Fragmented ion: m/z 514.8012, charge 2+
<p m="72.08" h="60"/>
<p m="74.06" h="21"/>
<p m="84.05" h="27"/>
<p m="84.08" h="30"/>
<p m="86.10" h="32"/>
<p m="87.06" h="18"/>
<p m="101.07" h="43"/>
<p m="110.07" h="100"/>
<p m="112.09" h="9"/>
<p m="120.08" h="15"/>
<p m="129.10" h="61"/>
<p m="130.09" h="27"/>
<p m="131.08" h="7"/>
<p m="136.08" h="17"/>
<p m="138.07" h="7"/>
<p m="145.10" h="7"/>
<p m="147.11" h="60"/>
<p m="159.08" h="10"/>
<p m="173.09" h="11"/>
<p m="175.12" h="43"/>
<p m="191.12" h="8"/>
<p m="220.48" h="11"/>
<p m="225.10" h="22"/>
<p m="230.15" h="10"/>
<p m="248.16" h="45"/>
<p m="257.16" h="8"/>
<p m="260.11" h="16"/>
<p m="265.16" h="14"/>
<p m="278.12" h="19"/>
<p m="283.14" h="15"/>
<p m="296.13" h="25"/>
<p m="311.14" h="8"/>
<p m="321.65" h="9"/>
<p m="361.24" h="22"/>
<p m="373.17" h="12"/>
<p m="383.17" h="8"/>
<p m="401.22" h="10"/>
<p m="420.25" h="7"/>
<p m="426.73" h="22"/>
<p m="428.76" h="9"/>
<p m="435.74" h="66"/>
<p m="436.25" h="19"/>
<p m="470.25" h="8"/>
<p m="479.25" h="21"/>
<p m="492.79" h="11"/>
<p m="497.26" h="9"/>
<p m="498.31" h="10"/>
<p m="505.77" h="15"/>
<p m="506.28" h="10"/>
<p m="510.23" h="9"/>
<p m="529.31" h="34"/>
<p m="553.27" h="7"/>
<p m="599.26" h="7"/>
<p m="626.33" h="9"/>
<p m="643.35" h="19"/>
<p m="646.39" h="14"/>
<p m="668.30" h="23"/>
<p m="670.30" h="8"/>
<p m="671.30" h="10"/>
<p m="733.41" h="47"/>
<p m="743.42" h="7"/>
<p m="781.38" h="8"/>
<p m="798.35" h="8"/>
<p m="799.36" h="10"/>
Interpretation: TAQAAAALRR
Match confidence: tentative, 60%
Precursor neutral mass: 1027.588 Da
Matched peaks: 101.07 -> immonium Q, 175.12 -> y1, 86.10 -> immonium L/I, 84.05 -> immonium Q-NH3, 74.06 -> a1, 283.14 -> b3-H2O, 173.09 -> b2, 506.28 -> precursor-NH3^2, 498.31 -> y4-NH3, 428.76 -> y8^2, 112.09 -> immonium R-NH3, 420.25 -> y8-NH3^2, 145.10 -> a2
Likely co-fragmented peptide: ASHSAVDITK (2+, m/z 514.77): 147.11 -> y1, 159.08 -> b2, 248.16 -> y2, 296.13 -> b3, 361.24 -> y3, 383.17 -> b4, 668.30 -> b7, 733.41 -> y7, 781.38 -> b8

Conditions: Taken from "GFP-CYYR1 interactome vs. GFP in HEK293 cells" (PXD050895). The sample derives from Homo sapiens. Sample conditions: strain: HEK293; material: cell lysate; extract: GFP-Trap affinity pull-down. The digesting enzyme was trypsin. Fragmentation by HCD; spectra measured on Q Exactive HF-X.